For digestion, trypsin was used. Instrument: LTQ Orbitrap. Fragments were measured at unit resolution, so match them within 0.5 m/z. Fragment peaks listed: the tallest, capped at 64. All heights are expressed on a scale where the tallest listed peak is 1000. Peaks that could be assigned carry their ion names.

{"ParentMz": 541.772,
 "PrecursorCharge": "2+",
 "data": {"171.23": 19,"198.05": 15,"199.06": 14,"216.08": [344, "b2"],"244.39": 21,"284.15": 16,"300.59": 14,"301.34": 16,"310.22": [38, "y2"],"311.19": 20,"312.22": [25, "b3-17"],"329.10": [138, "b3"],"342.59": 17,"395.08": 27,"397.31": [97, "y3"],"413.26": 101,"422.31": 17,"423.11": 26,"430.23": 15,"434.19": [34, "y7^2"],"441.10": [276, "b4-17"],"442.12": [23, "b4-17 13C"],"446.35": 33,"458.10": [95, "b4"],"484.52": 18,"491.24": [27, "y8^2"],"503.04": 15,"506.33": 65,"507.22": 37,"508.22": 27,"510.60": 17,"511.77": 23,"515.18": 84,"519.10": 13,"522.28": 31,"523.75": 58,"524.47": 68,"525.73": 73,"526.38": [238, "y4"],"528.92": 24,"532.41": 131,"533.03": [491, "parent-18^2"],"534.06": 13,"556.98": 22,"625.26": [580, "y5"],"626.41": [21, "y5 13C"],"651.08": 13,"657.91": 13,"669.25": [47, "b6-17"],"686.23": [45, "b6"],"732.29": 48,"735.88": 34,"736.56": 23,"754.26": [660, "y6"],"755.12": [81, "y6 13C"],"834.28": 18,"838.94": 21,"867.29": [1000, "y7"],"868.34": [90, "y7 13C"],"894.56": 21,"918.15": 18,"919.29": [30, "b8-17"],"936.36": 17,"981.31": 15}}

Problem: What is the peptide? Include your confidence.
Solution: TNLEVESYK (0.99)

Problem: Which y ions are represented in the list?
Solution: y2, y3, y4, y5, y6, y7 and y8.

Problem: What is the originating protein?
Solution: 26S proteasome regulatory subunit 6A homolog (TBP1, P46465), residues 51 to 59 (shared; other genes: 2).